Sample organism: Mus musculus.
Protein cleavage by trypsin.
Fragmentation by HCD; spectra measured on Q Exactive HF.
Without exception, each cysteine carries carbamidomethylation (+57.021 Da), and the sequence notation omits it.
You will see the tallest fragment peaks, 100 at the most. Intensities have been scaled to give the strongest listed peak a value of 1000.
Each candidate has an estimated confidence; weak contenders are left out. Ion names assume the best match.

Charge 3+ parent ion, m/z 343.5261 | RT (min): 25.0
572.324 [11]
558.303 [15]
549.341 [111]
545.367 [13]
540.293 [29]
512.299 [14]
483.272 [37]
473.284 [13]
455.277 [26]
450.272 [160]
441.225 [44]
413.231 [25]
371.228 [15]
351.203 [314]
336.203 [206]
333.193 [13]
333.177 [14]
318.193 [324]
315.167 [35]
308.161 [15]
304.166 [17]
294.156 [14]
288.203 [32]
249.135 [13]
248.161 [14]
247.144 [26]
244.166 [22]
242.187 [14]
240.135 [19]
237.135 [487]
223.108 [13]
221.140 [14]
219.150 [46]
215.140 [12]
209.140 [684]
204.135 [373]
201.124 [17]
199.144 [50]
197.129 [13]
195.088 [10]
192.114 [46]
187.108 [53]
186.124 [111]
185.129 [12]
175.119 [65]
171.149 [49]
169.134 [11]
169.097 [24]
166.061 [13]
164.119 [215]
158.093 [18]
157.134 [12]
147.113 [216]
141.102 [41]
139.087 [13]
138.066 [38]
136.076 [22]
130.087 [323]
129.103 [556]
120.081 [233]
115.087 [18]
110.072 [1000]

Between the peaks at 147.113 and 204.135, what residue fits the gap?
Spacing 57.022 -> glycine (G), residue mass 57.021.

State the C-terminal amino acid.
Lysine (K).

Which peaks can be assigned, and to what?
147.113 is y1; 204.135 is y2; 333.177 is y3; 242.187 is b2; 371.228 is b3; 129.103 is y1-H2O; 130.087 is y1-NH3; 186.124 is y2-H2O; 187.108 is y2-NH3; 315.167 is y3-H2O; 450.272 is b4-H2O

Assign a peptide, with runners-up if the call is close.
LKEPDIEGK, 98%